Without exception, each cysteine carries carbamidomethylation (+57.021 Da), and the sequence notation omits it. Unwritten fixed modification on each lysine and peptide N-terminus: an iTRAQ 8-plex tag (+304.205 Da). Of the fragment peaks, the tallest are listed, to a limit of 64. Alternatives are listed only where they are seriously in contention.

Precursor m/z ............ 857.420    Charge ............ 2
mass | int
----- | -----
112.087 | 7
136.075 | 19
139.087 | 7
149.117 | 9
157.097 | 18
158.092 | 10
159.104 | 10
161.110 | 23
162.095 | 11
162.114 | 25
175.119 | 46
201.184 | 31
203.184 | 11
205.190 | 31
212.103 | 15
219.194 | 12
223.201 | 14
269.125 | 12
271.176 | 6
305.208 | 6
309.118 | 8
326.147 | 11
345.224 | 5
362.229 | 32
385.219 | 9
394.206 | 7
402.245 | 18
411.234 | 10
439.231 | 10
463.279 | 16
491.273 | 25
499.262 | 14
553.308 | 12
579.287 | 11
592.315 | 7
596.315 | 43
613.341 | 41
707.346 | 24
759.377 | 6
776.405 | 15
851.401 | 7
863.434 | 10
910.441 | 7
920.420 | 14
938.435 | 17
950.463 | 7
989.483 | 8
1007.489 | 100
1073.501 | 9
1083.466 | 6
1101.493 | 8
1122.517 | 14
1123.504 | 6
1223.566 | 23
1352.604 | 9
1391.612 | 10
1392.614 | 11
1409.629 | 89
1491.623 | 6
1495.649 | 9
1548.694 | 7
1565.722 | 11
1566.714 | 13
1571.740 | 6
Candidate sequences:
1. GETDGSSYPNGGLR	0.99
PTMs: only the fixed ones
Monoisotopic mass: 1712.8272 Da
Share of listed intensity explained: 68%
Bond coverage: 11 of 13
Taxon: Phaeodactylum tricornutum
Precursor neutral mass: 1712.825 Da
Residues the ladder does not order: P9-N10, G12-L13
Labelled peaks: 175.12 (y1), 345.22 (y3), 402.25 (y4), 613.34 (y6), 776.41 (y7), 863.43 (y8), 950.46 (y9), 1007.49 (y10), 1122.52 (y11), 1223.57 (y12), 1352.60 (y13), 362.23 (b1), 491.27 (b2), 592.32 (b3), 707.35 (b4), 851.40 (b6), 938.44 (b7), 1101.49 (b8), 158.09 (y1-NH3), 271.18 (y2-NH3), 385.22 (y4-NH3), 499.26 (y5-NH3), 596.32 (y6-NH3), 759.38 (y7-NH3), 989.48 (y10-H2O), 920.42 (b7-H2O), 1409.63 (b12-NH3), 463.28 (a2), 910.44 (a7), 1073.50 (a8), 212.10 (internal PN), 269.13 (internal PNG), 326.15 (internal PNGG), 439.23 (internal PNGGL), 112.09 (imm R-NH3), 136.08 (imm Y)

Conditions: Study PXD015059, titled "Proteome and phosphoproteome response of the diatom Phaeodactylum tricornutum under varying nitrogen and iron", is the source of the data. In terms of species, the sample is from Phaeodactylum tricornutum. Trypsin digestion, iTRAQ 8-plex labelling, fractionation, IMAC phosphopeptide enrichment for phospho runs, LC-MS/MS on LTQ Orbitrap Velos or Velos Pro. The proteins underwent trypsin digestion. The data come from LTQ Orbitrap Velos.